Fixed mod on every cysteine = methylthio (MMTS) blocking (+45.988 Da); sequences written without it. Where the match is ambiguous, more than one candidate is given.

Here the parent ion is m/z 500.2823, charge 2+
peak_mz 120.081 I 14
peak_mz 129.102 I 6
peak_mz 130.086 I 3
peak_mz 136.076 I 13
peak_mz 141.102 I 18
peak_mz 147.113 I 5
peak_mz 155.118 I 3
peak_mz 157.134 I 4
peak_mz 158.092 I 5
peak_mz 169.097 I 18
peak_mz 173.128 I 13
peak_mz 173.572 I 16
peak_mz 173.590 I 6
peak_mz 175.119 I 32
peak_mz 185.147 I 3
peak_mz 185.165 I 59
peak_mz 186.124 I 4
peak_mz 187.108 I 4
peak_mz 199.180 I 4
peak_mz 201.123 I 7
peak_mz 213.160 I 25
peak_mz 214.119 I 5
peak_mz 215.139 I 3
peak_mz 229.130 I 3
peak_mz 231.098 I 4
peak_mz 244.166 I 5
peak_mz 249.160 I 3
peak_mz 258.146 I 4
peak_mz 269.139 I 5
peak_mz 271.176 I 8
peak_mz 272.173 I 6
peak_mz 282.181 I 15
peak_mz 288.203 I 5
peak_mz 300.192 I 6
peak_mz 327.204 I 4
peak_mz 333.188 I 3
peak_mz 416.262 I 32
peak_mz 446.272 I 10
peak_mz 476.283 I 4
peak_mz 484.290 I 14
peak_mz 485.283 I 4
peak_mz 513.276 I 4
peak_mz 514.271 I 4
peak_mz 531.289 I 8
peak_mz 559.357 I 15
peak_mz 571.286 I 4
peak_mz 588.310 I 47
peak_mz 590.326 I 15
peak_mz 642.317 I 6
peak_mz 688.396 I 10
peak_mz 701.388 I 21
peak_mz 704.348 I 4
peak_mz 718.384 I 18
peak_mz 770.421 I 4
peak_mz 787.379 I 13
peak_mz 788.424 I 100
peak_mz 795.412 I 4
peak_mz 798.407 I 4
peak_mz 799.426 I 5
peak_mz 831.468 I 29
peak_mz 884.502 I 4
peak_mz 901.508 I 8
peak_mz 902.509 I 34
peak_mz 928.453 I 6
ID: PALQNSITR (0.95)
Molecular formula: C42H74N14O14
Calculated mass: 998.5509 Da
Share of listed intensity explained: 25%
Bond coverage: 6 of 8
Protein: Aldehyde dehydrogenase family 3 member B2 (Aldh3b2, E9Q3E1)
Position in protein: 275-283
Protein's organism: Mus musculus
Observed mass: 998.550 Da
Cleavage: one end was not made by the enzyme
Order not fixed by the main ion series: S6-T8
Peak annotations:
141.102: a2
158.092: y1-17
169.097: b2
175.119: y1
282.181: b3
476.283: y4
590.326: y5
718.384: y6
831.468: y7
884.502: y8-18
902.509: y8

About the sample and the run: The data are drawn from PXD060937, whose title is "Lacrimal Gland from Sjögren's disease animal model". Source species: Mus musculus. Experimental condition: material: lacrimal gland; strain: NOR/LtJ (NOD-derived); health: Sjögren's disease model (dry eye); time: 38 weeks of age; extract: urea lysate, S-Trap tryptic digest. The enzyme used for digestion was trypsin. Instrument and fragmentation method: Orbitrap Fusion ETD, HCD.